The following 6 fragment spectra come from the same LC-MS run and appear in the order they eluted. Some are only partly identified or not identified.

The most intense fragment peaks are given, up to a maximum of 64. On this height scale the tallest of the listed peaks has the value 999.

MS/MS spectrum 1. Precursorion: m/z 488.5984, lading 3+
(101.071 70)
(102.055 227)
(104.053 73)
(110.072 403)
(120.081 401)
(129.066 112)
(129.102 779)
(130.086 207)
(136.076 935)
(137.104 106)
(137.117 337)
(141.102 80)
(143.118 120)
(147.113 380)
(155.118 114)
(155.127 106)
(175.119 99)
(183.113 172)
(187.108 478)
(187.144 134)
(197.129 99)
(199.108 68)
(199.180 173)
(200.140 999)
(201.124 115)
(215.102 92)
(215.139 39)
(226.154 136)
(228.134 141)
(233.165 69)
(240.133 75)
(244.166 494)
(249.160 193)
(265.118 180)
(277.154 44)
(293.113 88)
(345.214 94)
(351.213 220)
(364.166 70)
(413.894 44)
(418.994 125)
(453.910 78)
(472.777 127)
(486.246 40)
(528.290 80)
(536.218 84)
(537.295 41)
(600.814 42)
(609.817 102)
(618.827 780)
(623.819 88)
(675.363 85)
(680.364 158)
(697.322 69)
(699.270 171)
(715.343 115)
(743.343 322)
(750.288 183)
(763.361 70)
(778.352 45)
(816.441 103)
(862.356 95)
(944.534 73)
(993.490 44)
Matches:
1. NIYEKDDKLTPK (99%)
PTMs: none
Assigned peaks:
(101.071 70) "none"
(102.055 227) "immonium E"
(104.053 73) "none"
(110.072 403) "none"
(120.081 401) "none"
(129.066 112) "none"
(129.102 779) "y1-H2O"
(130.086 207) "y1-NH3"
(136.076 935) "immonium Y"
(137.104 106) "none"
(137.117 337) "none"
(141.102 80) "none"
(143.118 120) "none"
(147.113 380) "y1"
(155.118 114) "none"
(155.127 106) "none"
(175.119 99) "none"
(183.113 172) "none"
(187.108 478) "none"
(187.144 134) "internal LT-CO"
(197.129 99) "internal LT-H2O"
(199.108 68) "internal TP"
(199.180 173) "none"
(200.140 999) "a2"
(201.124 115) "none"
(215.102 92) "none"
(215.139 39) "internal LT"
(226.154 136) "y2-H2O"
(228.134 141) "b2"
(233.165 69) "none"
(240.133 75) "none"
(244.166 494) "y2"
(249.160 193) "internal IY-CO"
(265.118 180) "internal YE-CO"
(277.154 44) "internal IY"
(293.113 88) "internal YE"
(345.214 94) "y3"
(351.213 220) "y6++"
(364.166 70) "none"
(413.894 44) "none"
(418.994 125) "none"
(453.910 78) "none"
(472.777 127) "y8++"
(486.246 40) "none"
(528.290 80) "y9-H2O++"
(536.218 84) "none"
(537.295 41) "y9++"
(600.814 42) "none"
(609.817 102) "y10-H2O++"
(618.827 780) "y10++"
(623.819 88) "none"
(675.363 85) "y11++"
(680.364 158) "none"
(697.322 69) "none"
(699.270 171) "none"
(715.343 115) "none"
(743.343 322) "none"
(750.288 183) "none"
(763.361 70) "b6"
(778.352 45) "none"
(816.441 103) "y7"
(862.356 95) "none"
(944.534 73) "y8"
(993.490 44) "none"

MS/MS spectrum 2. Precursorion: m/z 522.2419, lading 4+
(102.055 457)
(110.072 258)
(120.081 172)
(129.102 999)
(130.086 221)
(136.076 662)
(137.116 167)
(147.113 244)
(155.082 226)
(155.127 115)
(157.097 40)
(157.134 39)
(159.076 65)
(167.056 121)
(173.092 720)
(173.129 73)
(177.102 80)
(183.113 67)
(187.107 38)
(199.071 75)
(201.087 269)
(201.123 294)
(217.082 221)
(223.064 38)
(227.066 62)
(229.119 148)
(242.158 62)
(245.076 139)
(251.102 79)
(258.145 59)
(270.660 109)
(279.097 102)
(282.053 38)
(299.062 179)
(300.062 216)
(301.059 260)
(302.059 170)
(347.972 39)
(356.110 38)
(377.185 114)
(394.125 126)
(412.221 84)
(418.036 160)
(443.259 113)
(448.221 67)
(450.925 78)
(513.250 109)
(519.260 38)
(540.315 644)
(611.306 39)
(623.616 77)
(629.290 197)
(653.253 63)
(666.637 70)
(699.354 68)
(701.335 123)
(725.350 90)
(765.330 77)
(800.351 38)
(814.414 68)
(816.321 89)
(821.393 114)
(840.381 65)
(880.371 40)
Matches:
1. AEN[Deamidated]EEDEHSVNYKPPAQK (65%)
2. AENEEDEHSVNYKPPAQK picked at isotope +1 (20%)
Assigned peaks for the first candidate:
(102.055 457) "immonium E"
(110.072 258) "immonium H"
(120.081 172) "none"
(129.102 999) "y1-H2O"
(130.086 221) "y1-NH3"
(136.076 662) "immonium Y"
(137.116 167) "none"
(147.113 244) "y1"
(155.082 226) "none"
(155.127 115) "none"
(157.097 40) "none"
(157.134 39) "none"
(159.076 65) "none"
(167.056 121) "none"
(173.092 720) "a2"
(173.129 73) "none"
(177.102 80) "none"
(183.113 67) "none"
(187.107 38) "none"
(199.071 75) "none"
(201.087 269) "b2"
(201.123 294) "none"
(217.082 221) "none"
(223.064 38) "none"
(227.066 62) "none"
(229.119 148) "none"
(242.158 62) "none"
(245.076 139) "none"
(251.102 79) "none"
(258.145 59) "y2-NH3"
(270.660 109) "y5++"
(279.097 102) "none"
(282.053 38) "none"
(299.062 179) "none"
(300.062 216) "none"
(301.059 260) "none"
(302.059 170) "none"
(347.972 39) "none"
(356.110 38) "none"
(377.185 114) "internal VNY"
(394.125 126) "none"
(412.221 84) "none"
(418.036 160) "none"
(443.259 113) "y4"
(448.221 67) "none"
(450.925 78) "none"
(513.250 109) "none"
(519.260 38) "none"
(540.315 644) "y5"
(611.306 39) "none"
(623.616 77) "none"
(629.290 197) "y16+++"
(653.253 63) "none"
(666.637 70) "none"
(699.354 68) "y12++"
(701.335 123) "none"
(725.350 90) "none"
(765.330 77) "none"
(800.351 38) "none"
(814.414 68) "none"
(816.321 89) "none"
(821.393 114) "y14++"
(840.381 65) "none"
(880.371 40) "none"

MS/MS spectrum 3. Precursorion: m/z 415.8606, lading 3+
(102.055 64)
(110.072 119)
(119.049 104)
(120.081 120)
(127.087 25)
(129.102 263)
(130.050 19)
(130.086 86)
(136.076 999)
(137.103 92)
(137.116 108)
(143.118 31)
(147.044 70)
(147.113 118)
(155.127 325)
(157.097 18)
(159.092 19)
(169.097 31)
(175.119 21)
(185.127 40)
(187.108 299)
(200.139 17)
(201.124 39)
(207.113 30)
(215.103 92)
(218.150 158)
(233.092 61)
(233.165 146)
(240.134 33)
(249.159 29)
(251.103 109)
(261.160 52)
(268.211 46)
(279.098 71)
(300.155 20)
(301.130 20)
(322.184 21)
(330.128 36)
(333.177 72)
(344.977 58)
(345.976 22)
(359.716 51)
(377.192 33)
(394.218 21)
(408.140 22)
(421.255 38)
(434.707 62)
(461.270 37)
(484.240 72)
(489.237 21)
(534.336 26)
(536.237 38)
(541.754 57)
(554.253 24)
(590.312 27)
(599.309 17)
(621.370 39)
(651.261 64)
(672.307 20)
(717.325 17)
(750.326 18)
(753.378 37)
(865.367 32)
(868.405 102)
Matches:
1. YDVDYEKN[Deamidated]AK (99%)
PTMs: deamidation on N8
Assigned peaks:
(102.055 64) "immonium E"
(110.072 119) "none"
(119.049 104) "none"
(120.081 120) "none"
(127.087 25) "none"
(129.102 263) "y1-H2O"
(130.050 19) "none"
(130.086 86) "y1-NH3"
(136.076 999) "immonium Y"
(137.103 92) "none"
(137.116 108) "none"
(143.118 31) "none"
(147.044 70) "none"
(147.113 118) "y1"
(155.127 325) "none"
(157.097 18) "none"
(159.092 19) "none"
(169.097 31) "none"
(175.119 21) "none"
(185.127 40) "none"
(187.108 299) "internal DV-CO"
(200.139 17) "y2-H2O"
(201.124 39) "y2-NH3"
(207.113 30) "none"
(215.103 92) "internal DV"
(218.150 158) "y2"
(233.092 61) "none"
(233.165 146) "none"
(240.134 33) "none"
(249.159 29) "none"
(251.103 109) "a2"
(261.160 52) "none"
(268.211 46) "none"
(279.098 71) "b2"
(300.155 20) "none"
(301.130 20) "none"
(322.184 21) "none"
(330.128 36) "internal DVD"
(333.177 72) "y3"
(344.977 58) "none"
(345.976 22) "none"
(359.716 51) "none"
(377.192 33) "y6++"
(394.218 21) "none"
(408.140 22) "internal DYE"
(421.255 38) "none"
(434.707 62) "y7++"
(461.270 37) "y4"
(484.240 72) "y8++"
(489.237 21) "none"
(534.336 26) "none"
(536.237 38) "internal DYEK"
(541.754 57) "y9++"
(554.253 24) "none"
(590.312 27) "y5"
(599.309 17) "none"
(621.370 39) "none"
(651.261 64) "none"
(672.307 20) "none"
(717.325 17) "none"
(750.326 18) "none"
(753.378 37) "y6"
(865.367 32) "none"
(868.405 102) "y7"

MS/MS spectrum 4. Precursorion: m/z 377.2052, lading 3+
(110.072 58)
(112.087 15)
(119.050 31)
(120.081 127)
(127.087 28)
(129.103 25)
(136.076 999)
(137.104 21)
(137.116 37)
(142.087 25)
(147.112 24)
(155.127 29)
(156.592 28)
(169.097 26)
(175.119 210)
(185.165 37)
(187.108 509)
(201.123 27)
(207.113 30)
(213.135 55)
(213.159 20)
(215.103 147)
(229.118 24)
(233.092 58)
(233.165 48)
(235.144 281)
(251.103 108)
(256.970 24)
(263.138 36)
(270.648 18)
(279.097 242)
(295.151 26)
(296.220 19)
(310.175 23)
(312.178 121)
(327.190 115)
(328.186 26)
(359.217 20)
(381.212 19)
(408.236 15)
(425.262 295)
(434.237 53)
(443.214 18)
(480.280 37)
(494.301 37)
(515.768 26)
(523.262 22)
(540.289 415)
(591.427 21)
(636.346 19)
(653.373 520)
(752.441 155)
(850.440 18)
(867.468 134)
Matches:
1. VYDVLDLHR (99%)
PTMs: none
Assigned peaks:
(110.072 58) "immonium H"
(112.087 15) "immonium R-NH3"
(119.050 31) "none"
(120.081 127) "none"
(127.087 28) "none"
(129.103 25) "none"
(136.076 999) "immonium Y"
(137.104 21) "none"
(137.116 37) "none"
(142.087 25) "none"
(147.112 24) "none"
(155.127 29) "none"
(156.592 28) "y2++"
(169.097 26) "none"
(175.119 210) "y1"
(185.165 37) "internal VL-CO"
(187.108 509) "internal DV-CO"
(201.123 27) "internal LD-CO"
(207.113 30) "none"
(213.135 55) "y3++"
(213.159 20) "internal VL"
(215.103 147) "internal DV"
(229.118 24) "internal LD"
(233.092 58) "none"
(233.165 48) "none"
(235.144 281) "a2"
(251.103 108) "internal YD-CO"
(256.970 24) "none"
(263.138 36) "b2"
(270.648 18) "y4++"
(279.097 242) "internal YD"
(295.151 26) "y2-NH3"
(296.220 19) "none"
(310.175 23) "none"
(312.178 121) "y2"
(327.190 115) "y5++"
(328.186 26) "internal DVL"
(359.217 20) "none"
(381.212 19) "none"
(408.236 15) "y3-NH3"
(425.262 295) "y3"
(434.237 53) "y7++"
(443.214 18) "internal DVLD"
(480.280 37) "none"
(494.301 37) "none"
(515.768 26) "y8++"
(523.262 22) "y4-NH3"
(540.289 415) "y4"
(591.427 21) "none"
(636.346 19) "y5-NH3"
(653.373 520) "y5"
(752.441 155) "y6"
(850.440 18) "y7-NH3"
(867.468 134) "y7"

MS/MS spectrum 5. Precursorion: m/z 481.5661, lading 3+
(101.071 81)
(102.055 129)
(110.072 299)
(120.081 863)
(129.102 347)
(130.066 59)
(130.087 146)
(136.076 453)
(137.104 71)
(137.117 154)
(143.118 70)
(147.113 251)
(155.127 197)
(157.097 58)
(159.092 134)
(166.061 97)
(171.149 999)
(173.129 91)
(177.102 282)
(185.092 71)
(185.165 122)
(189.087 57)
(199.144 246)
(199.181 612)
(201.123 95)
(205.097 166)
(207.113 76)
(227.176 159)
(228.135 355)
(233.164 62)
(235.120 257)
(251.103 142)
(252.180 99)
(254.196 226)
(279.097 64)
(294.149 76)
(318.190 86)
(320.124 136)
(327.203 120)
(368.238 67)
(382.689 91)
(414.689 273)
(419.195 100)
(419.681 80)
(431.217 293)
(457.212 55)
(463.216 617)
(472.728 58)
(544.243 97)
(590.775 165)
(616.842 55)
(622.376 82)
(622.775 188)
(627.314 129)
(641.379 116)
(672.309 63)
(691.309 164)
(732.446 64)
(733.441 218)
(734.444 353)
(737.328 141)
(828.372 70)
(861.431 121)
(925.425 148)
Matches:
1. VVGFDPHFSYM[Oxidation]K (99%)
PTMs: oxidation on M11
Assigned peaks:
(101.071 81) "none"
(102.055 129) "none"
(110.072 299) "immonium H"
(120.081 863) "immonium F"
(129.102 347) "y1-H2O"
(130.066 59) "none"
(130.087 146) "y1-NH3"
(136.076 453) "immonium Y"
(137.104 71) "none"
(137.117 154) "none"
(143.118 70) "none"
(147.113 251) "y1"
(155.127 197) "none"
(157.097 58) "internal VG"
(159.092 134) "none"
(166.061 97) "none"
(171.149 999) "a2"
(173.129 91) "none"
(177.102 282) "internal GF-CO"
(185.092 71) "none"
(185.165 122) "none"
(189.087 57) "none"
(199.144 246) "b2"
(199.181 612) "none"
(201.123 95) "none"
(205.097 166) "internal GF"
(207.113 76) "none"
(227.176 159) "none"
(228.135 355) "none"
(233.164 62) "none"
(235.120 257) "internal PH"
(251.103 142) "internal SY"
(252.180 99) "none"
(254.196 226) "none"
(279.097 64) "none"
(294.149 76) "y2"
(318.190 86) "none"
(320.124 136) "internal GFD"
(327.203 120) "none"
(368.238 67) "none"
(382.689 91) "y6-CH4SO++"
(414.689 273) "y6++"
(419.195 100) "internal VGFD"
(419.681 80) "none"
(431.217 293) "y7-CH4SO++"
(457.212 55) "y3"
(463.216 617) "y7++"
(472.728 58) "none"
(544.243 97) "y4"
(590.775 165) "y10-CH4SO++"
(616.842 55) "none"
(622.376 82) "none"
(622.775 188) "y10++"
(627.314 129) "y5-CH4SO"
(641.379 116) "none"
(672.309 63) "y11++"
(691.309 164) "y5"
(732.446 64) "none"
(733.441 218) "none"
(734.444 353) "none"
(737.328 141) "none"
(828.372 70) "y6"
(861.431 121) "y7-CH4SO"
(925.425 148) "y7"

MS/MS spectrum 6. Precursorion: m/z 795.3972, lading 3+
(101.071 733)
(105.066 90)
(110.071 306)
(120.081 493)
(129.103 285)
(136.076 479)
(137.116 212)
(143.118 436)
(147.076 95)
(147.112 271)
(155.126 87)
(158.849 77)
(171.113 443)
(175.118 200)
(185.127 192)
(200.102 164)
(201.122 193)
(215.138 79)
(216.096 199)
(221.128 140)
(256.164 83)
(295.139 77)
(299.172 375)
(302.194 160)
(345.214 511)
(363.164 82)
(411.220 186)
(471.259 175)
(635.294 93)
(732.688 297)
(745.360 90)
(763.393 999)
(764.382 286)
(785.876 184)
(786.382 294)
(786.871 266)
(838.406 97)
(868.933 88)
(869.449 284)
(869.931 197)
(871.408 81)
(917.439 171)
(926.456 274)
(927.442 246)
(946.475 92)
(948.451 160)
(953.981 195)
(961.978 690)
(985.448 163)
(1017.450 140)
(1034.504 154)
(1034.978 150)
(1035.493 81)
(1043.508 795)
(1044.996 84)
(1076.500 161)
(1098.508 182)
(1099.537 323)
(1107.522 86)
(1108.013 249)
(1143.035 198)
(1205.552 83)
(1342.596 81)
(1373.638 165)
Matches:
1. VAQYADTVRPEFYFNTHPTK (90%)
PTMs: none
Assigned peaks:
(101.071 733) "immonium Q"
(105.066 90) "none"
(110.071 306) "immonium H"
(120.081 493) "immonium F"
(129.103 285) "y1-H2O"
(136.076 479) "immonium Y"
(137.116 212) "none"
(143.118 436) "a2"
(147.076 95) "none"
(147.112 271) "y1"
(155.126 87) "none"
(158.849 77) "none"
(171.113 443) "b2"
(175.118 200) "none"
(185.127 192) "none"
(200.102 164) "internal AQ"
(201.122 193) "internal TV"
(215.138 79) "none"
(216.096 199) "internal NT"
(221.128 140) "none"
(256.164 83) "none"
(295.139 77) "none"
(299.172 375) "b3"
(302.194 160) "none"
(345.214 511) "y3"
(363.164 82) "internal AQY"
(411.220 186) "none"
(471.259 175) "none"
(635.294 93) "none"
(732.688 297) "none"
(745.360 90) "none"
(763.393 999) "none"
(764.382 286) "none"
(785.876 184) "none"
(786.382 294) "none"
(786.871 266) "none"
(838.406 97) "none"
(868.933 88) "y14++"
(869.449 284) "none"
(869.931 197) "none"
(871.408 81) "none"
(917.439 171) "y15-H2O++"
(926.456 274) "y15++"
(927.442 246) "none"
(946.475 92) "none"
(948.451 160) "none"
(953.981 195) "none"
(961.978 690) "y16++"
(985.448 163) "none"
(1017.450 140) "none"
(1034.504 154) "y17-H2O++"
(1034.978 150) "y17-NH3++"
(1035.493 81) "none"
(1043.508 795) "y17++"
(1044.996 84) "none"
(1076.500 161) "none"
(1098.508 182) "none"
(1099.537 323) "none"
(1107.522 86) "y18++"
(1108.013 249) "none"
(1143.035 198) "y19++"
(1205.552 83) "none"
(1342.596 81) "none"
(1373.638 165) "none"

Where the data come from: The specimen is from Homo sapiens. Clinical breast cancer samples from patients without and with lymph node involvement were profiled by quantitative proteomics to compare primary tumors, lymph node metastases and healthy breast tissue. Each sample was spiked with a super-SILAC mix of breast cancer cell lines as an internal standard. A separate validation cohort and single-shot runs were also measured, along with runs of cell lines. Fragmentation used: HCD.